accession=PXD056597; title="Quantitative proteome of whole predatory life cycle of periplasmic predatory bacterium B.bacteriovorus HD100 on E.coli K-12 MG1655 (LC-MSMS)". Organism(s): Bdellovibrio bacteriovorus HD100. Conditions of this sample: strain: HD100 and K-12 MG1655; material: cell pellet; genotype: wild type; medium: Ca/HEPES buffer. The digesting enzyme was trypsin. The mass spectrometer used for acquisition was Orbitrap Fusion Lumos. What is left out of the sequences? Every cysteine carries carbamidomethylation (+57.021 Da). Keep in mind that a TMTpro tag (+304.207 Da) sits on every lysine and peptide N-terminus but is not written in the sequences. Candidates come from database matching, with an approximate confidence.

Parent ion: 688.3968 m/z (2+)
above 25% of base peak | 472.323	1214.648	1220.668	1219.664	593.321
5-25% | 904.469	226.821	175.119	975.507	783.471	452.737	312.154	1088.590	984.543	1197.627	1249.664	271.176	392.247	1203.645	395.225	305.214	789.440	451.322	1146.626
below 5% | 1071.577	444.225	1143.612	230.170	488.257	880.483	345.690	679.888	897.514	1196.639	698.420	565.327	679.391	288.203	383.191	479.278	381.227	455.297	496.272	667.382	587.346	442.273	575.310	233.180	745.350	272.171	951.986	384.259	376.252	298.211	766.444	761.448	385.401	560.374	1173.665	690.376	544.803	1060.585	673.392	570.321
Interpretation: SSNPVDALIR (confidence 99%)
PTMs: only the fixed ones; Precursor error: -0.1 ppm; Explained intensity: 51%; Backbone bonds with an ion: 9 of 9; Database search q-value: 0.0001; Protein: Hypothetical zinc metalloprotease (Bd3787, Q6MGY2); Protein's organism: Bdellovibrio bacteriovorus; Precursor neutral mass: 1374.779 Da; Order not fixed by the main ion series: none
Matched peaks:
175.119: y1
271.176: y2-17
288.203: y2
298.211: internal ALI
305.214: intact tag
312.154: internal PVD
383.191: internal PVDA
384.259: y3-17
392.247: b1
455.297: y4-17
472.323: y4
479.278: b2
496.272: internal PVDAL
565.327: a3
570.321: y5-17
575.310: b3-18
587.346: y5
593.321: b3
679.391: prec-18^2+
679.888: prec-17^2+
690.376: b4
761.448: a5
766.444: y7-17
783.471: y7
789.440: b5
880.483: y8-17
897.514: y8
904.469: b6
975.507: b7
984.543: y9
1088.590: b8